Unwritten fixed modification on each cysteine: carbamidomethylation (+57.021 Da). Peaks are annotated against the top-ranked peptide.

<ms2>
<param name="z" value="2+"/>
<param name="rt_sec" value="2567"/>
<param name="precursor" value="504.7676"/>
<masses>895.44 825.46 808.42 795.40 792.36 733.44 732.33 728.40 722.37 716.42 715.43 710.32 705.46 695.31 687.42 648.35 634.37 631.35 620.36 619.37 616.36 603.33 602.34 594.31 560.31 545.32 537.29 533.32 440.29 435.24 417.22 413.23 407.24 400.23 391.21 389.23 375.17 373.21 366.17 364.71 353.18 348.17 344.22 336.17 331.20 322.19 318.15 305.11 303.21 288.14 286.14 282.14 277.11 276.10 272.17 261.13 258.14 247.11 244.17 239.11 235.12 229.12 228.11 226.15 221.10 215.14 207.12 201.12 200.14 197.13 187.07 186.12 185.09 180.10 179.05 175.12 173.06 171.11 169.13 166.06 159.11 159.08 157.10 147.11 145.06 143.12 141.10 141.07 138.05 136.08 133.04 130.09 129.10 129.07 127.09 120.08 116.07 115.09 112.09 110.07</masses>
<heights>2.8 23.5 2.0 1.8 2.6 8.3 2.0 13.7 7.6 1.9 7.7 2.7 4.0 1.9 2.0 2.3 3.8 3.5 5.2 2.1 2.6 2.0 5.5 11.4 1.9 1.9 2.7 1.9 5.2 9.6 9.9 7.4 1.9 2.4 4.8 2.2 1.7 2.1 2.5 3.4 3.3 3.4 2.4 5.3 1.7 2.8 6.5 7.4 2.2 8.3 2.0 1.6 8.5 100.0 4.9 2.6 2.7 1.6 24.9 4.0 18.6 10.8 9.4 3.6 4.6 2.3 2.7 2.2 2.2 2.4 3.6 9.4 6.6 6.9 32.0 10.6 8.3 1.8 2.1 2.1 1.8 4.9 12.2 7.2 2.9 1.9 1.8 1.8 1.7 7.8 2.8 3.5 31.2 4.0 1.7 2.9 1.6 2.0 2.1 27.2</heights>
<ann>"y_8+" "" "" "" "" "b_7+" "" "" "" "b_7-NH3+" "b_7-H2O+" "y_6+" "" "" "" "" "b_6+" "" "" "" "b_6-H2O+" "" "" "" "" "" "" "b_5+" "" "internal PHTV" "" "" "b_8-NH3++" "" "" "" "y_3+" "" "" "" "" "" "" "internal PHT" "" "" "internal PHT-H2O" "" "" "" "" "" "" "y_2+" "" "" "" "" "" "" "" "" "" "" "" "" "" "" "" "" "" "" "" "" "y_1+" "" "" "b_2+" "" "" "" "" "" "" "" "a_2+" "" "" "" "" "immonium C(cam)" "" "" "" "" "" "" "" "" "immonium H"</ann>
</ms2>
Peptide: IGKPHTVPC (almost certain)
Molecular formula: C44H73N13O12S; Calculated monoisotopic mass: 1007.5222 Da; Error: -1.6 ppm; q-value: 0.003; Precursor neutral mass: 1007.521 Da; Specificity: one end was not made by the enzyme; Order taken from the database: P4-H5

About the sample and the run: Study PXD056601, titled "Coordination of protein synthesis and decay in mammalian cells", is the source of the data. Sample origin: Mus musculus. Digestion protease: trypsin. For these measurements the instrument was Orbitrap Exploris 480 and fragmentation was done by HCD.